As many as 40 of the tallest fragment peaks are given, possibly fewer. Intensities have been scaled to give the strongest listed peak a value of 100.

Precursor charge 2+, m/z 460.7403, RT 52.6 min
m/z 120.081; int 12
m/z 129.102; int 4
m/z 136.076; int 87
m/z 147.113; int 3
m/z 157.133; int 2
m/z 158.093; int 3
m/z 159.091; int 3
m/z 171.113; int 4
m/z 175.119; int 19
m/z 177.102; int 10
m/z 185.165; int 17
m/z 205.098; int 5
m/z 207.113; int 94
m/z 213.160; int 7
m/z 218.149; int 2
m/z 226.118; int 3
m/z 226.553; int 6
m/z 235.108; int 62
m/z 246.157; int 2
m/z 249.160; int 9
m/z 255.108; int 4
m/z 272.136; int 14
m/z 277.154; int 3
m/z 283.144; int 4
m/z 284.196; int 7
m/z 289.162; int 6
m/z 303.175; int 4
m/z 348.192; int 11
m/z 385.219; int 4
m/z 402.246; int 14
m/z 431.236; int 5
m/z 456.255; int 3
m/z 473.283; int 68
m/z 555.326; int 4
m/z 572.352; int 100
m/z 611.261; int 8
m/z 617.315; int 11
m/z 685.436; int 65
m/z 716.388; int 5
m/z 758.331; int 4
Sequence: GFVWQGAR
Confidence: 90%
Lower-ranked matches: none close
Theoretical neutral mass: 919.4664 Da; Error: -0.4 ppm; Explained intensity: 12%; Cleavages seen: 6 of 7; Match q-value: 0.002; Protein match: ABC transporter substrate-binding protein (CBS1_00235, A0ABX5QVM0); Specificity: one end was not made by the enzyme; Residues the ladder does not order: G1-F2
What each peak is: imm(F) = 120.08, y1-NH3 = 158.09, imm(W) = 159.09, y1 = 175.12, a2 = 177.10, b2 = 205.10, y2 = 246.16, y3 = 303.18, y4 = 431.24, y5 = 617.32, y6 = 716.39

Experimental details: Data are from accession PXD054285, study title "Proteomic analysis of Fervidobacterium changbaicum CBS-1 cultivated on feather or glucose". Source organism: Fervidobacterium changbaicum. Sample conditions: strain: CBS-1; genome: CP026721. Protein cleavage by trypsin. Instrument: Orbitrap Exploris 480.